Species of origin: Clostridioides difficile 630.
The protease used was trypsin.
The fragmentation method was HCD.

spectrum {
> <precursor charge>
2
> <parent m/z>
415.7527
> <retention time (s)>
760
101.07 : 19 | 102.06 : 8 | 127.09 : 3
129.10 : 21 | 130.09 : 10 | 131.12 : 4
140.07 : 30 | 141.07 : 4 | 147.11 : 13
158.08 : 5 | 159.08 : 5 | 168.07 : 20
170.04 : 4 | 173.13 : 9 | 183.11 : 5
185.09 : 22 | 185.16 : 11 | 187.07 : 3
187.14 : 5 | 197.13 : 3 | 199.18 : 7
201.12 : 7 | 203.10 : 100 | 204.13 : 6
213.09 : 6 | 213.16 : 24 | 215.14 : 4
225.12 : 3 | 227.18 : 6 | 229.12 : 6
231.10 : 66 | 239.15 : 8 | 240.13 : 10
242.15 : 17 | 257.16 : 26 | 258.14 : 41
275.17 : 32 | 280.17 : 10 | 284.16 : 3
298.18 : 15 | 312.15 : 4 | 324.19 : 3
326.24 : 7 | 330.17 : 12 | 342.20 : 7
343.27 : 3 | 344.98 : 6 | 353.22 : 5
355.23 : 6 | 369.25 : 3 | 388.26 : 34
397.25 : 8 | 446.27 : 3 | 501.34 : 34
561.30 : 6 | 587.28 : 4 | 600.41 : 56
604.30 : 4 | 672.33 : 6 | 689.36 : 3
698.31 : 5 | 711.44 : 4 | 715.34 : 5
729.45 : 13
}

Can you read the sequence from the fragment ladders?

For the precursor at m/z 415.7527 in charge state 2+, the neutral mass is 829.491 Da.

Here is the y series, read from the C-terminus and starting from water plus a proton (19.018):
y1 147.11: +128.09 = K
y2 275.17: +128.06 = Q
y3 388.26: +113.09 = L/I
y4 501.34: +113.08 = L/I
y5 600.41: +99.07 = V
y6 729.45: +129.04 = E
The whole peptide (MH+) lies 101.05 above the last y ion, matching T

The b series is read from the N-terminus and starts from a proton (1.007):
b2 231.10: +230.09 = a gap that may be E + T, or M + V (this step gives no order)
b3 330.17: +99.07 = V

Answer: the peptide is TEVLIQK, with calculated mass 829.491 Da. The masses do not tell L from I, so that choice is not read from the ladders.

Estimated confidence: very high
Annotated peaks: y1 at 147.11, y2 at 275.17, y3 at 388.26, y4 at 501.34, y5 at 600.41, y6 at 729.45, b2 at 231.10, b3 at 330.17, y1-18 at 129.10, y1-17 at 130.09, y2-18 at 257.16, y2-17 at 258.14, y6-18 at 711.44, b2-18 at 213.09, b3-18 at 312.15, a2 at 203.10, int VL-28 at 185.16, int LI-28 at 199.18, int EV-28 at 201.12, int VL at 213.16, int LI at 227.18, int EV at 229.12, int IQ at 242.15, int EVL-18 at 324.19, int VLI at 326.24, int EVL at 342.20, int LIQ at 355.23, immonium Q at 101.07, immonium E at 102.06